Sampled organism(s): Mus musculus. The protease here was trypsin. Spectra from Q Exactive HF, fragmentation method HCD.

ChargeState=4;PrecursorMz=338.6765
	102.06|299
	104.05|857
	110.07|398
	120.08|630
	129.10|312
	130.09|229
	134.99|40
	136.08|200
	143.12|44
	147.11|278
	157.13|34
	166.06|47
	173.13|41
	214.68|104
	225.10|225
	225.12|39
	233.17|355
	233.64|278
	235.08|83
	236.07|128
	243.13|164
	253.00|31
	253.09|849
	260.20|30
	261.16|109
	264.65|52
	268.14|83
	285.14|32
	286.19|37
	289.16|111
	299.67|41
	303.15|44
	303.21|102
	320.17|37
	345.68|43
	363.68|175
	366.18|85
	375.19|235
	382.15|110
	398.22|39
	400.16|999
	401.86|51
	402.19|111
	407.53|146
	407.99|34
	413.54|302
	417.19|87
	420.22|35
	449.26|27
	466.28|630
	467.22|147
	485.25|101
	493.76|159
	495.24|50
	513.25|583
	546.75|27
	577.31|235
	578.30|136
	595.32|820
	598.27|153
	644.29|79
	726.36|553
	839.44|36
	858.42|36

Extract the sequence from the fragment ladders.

Precursor m/z = 338.6765, charge = 4+, neutral mass = 1350.677 Da.

Here is the y series, read from the C-terminus and starting from water plus a proton (19.018):
y1 147.11: +128.09 = K
y2 303.21: +156.10 = R
y3 466.28: +163.07 = Y
y4 595.32: +129.04 = E
y5 726.36: +131.04 = M
y6 839.44: +113.08 = L/I
From the last y ion up to MH+: 512.24 = a gap (residues unknown)

The b series is read from the N-terminus and starts from a proton (1.007):
b ion 366.18: +365.17 = a gap (residues unknown)
b ion 513.25: +147.07 = F

Putting the steps together: {365.17}FLMEYRK. This is not a full sequence. Any L could be I.

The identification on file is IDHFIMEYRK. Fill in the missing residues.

IDH weighs 365.170, for the gap of 365.17.
Total: 1350.675 Da calculated, 1350.677 Da from the precursor.

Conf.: 0.99
Annotated peaks: 102.06 Imm-E, 104.05 Imm-M, 110.07 Imm-H, 120.08 Imm-F, 129.10 y1-H2O, 130.09 y1-NH3, 136.08 Imm-Y, 147.11 y1, 225.10 internal-DH-CO, 233.17 internal-FI-CO, 233.64 y3(2+), 253.09 internal-DH, 261.16 internal-FI, 285.14 internal-HF, 286.19 y2-NH3, 289.16 y4-H2O(2+), 303.21 y2, 320.17 internal-YR, 363.68 y5(2+), 366.18 b3, 375.19 y8(3+), 398.22 internal-HFI, 400.16 internal-DHF, 413.54 y9(3+), 420.22 y6(2+), 466.28 y3, 485.25 y7-NH3(2+), 493.76 y7(2+), 495.24 b4-H2O, 513.25 b4, 577.31 y4-H2O, 595.32 y4, 726.36 y5, 839.44 y6